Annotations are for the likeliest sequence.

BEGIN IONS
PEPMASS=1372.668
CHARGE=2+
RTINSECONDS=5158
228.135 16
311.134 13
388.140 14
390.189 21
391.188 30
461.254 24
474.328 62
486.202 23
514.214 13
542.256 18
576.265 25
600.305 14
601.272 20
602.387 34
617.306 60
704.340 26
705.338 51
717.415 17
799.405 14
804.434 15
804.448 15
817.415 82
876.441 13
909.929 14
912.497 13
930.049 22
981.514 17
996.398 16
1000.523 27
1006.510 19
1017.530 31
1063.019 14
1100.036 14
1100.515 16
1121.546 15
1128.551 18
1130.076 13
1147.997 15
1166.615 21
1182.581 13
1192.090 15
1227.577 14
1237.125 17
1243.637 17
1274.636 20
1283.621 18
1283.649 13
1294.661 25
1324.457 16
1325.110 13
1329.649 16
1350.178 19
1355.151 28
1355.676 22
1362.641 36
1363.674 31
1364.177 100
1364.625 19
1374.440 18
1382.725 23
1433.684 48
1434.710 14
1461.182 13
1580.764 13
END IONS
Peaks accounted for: 228.135 internal VQ, 474.328 y4, 602.387 y5, 617.306 b5, 704.340 b6, 717.415 y6, 799.405 b7-H2O, 804.448 y7, 817.415 b7, 1000.523 b9-NH3, 1006.510 y9, 1017.530 b9, 1128.551 y20^2+, 1294.661 b11-NH3, 1362.641 y12, 1363.674 prec-H2O^2+, 1364.177 prec-NH3^2+, 1382.725 b12, 1433.684 y13, 1580.764 y14
Leading candidate: FQNVQSLSLFFANNQSDSDQTIIK
Reliability: strong, 90%
Other candidates: n/a
Modified residues: none
Formula: C121H186N32O41
Theoretical neutral mass: 2743.3453 Da
Explained intensity: 47%
Cleavages seen: 13 of 23
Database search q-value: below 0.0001
Residues the ladder does not order: F1-V4, S8-L9, N13-Q15, S16-D17, T21-K24

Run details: The origin of the sample is Adineta vaga. Experimental condition: material: whole animal soluble protein extract. The digestion used trypsin. Instrument = timsTOF Pro.